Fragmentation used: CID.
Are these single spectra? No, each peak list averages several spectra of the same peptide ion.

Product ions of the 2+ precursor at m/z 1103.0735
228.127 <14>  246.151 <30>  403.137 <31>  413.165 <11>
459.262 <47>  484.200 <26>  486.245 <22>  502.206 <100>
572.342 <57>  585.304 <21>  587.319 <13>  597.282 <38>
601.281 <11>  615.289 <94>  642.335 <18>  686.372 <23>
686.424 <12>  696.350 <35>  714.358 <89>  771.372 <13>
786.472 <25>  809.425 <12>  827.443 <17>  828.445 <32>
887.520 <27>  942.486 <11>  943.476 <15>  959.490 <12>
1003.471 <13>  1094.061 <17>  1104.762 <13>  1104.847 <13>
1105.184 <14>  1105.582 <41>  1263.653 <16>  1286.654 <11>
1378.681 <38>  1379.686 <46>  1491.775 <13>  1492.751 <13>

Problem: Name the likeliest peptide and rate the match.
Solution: ESADVIVLDDNFTTIINVAR
Confidence in the match: 99%

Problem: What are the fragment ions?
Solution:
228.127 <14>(int. IN)  246.151 <30>(y2)  403.137 <31>(b4)  413.165 <11>(?)
459.262 <47>(y4)  484.200 <26>(b5-H2O)  486.245 <22>(?)  502.206 <100>(b5)
572.342 <57>(y5)  585.304 <21>(?)  587.319 <13>(?)  597.282 <38>(b6-H2O)
601.281 <11>(?)  615.289 <94>(b6)  642.335 <18>(?)  686.372 <23>(a7)
686.424 <12>(?)  696.350 <35>(b7-H2O)  714.358 <89>(b7)  771.372 <13>(?)
786.472 <25>(y7)  809.425 <12>(b8-H2O)  827.443 <17>(b8)  828.445 <32>(?)
887.520 <27>(y8)  942.486 <11>(b9)  943.476 <15>(?)  959.490 <12>(y17 2+)
1003.471 <13>(?)  1094.061 <17>(precursor-H2O 2+)  1104.762 <13>(?)  1104.847 <13>(?)
1105.184 <14>(?)  1105.582 <41>(?)  1263.653 <16>(y11)  1286.654 <11>(?)
1378.681 <38>(y12)  1379.686 <46>(y12 13C)  1491.775 <13>(y13)  1492.751 <13>(?)

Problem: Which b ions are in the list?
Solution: b4, b5, b6, b7, b8 and b9.